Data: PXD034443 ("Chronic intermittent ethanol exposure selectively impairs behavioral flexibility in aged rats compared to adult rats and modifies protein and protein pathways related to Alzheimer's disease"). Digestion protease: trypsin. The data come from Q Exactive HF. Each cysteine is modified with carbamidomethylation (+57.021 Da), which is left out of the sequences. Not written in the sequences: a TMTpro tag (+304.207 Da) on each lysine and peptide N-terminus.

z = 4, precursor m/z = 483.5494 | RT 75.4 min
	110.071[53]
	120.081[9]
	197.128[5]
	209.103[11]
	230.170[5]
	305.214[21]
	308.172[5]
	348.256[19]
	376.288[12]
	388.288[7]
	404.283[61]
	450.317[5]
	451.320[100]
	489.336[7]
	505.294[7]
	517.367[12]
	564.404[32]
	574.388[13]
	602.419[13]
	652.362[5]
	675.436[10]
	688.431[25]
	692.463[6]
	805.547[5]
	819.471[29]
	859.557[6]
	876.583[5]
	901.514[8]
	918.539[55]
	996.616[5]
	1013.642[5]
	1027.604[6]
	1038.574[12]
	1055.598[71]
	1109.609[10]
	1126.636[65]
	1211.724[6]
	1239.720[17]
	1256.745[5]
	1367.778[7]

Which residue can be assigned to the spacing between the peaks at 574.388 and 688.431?
The separation is 114.043, consistent with asparagine (N) at residue mass 114.043.

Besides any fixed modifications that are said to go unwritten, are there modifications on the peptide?
Nope.

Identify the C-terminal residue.
Lysine, written K.

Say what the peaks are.
y1 +K = 451.320, y2 +I = 564.404, y3 +Q = 692.463, y4 +I = 805.547, y5 +A = 876.583, y6 +H = 1013.642, b1 +V = 404.283, b2 +L = 517.367, b3 +G = 574.388, b4 +N = 688.431, b5 +M = 819.471, b6 +V = 918.539, b7 +H = 1055.598, b8 +A = 1126.636, b9 +I = 1239.720, b10 +Q = 1367.778, y3-NH3 = 675.436, y5-NH3 = 859.557, y6-NH3 = 996.616, b6-NH3 = 901.514, b7-NH3 = 1038.574, b8-NH3 = 1109.609, a1 = 376.288, a7 = 1027.604, a9 = 1211.724, int. HA = 209.103, int. VHA = 308.172, Imm-H = 110.071, whole tag = 305.214

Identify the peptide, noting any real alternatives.
VLGNMVHAIQIK
Confidence: 99%

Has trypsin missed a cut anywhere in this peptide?
None were missed.